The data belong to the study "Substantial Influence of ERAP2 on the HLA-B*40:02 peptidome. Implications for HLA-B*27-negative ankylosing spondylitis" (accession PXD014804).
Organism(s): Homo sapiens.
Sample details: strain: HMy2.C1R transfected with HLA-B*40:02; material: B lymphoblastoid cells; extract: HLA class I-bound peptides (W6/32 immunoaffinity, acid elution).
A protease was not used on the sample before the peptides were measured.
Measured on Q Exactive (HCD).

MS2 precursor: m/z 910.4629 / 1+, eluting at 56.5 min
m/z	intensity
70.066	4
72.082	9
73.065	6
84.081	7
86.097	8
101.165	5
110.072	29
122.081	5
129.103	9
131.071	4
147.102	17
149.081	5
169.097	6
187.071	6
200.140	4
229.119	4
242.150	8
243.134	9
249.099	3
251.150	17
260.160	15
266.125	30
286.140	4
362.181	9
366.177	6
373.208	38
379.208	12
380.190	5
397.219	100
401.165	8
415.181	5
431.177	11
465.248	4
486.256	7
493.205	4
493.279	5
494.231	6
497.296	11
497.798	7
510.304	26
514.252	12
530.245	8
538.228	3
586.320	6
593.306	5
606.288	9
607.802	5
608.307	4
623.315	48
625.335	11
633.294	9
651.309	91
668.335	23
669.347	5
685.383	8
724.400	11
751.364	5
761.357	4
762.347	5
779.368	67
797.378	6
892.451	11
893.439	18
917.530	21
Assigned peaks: y3 at 397.219, b6 at 651.309, b7 at 779.368, a6 at 623.315, internal HQ at 266.125, immonium H at 110.072, y4 at 510.304, p-NH3 at 893.439, internal LH at 251.150, y2 at 260.160, y3-H2O at 379.208, b5 at 514.252, y5 at 625.335, y6 at 724.400, p-H2O at 892.451, b6-H2O at 633.294, immonium V at 72.082, immonium L/I at 86.097, b4 at 401.165, y2-H2O at 242.150, a5 at 486.256, b2 at 187.071, internal DLH at 366.177, y4-NH3 at 493.279, b7-NH3 at 762.347, b3 at 286.140, b7-H2O at 761.357, internal EV at 229.119, internal VDLH at 465.248, y5-NH3 at 608.307
Proposed sequence: GEVDLHQL - firm, 99%
Modifications: none
Explained intensity: 67%
Cleavages seen: 6 of 7
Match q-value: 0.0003
Source protein: Ferry endosomal RAB5 effector complex subunit 3 (FERRY3, Q9NQ89)
Protein's organism: Homo sapiens
Residues whose order the peaks leave open: G1-E2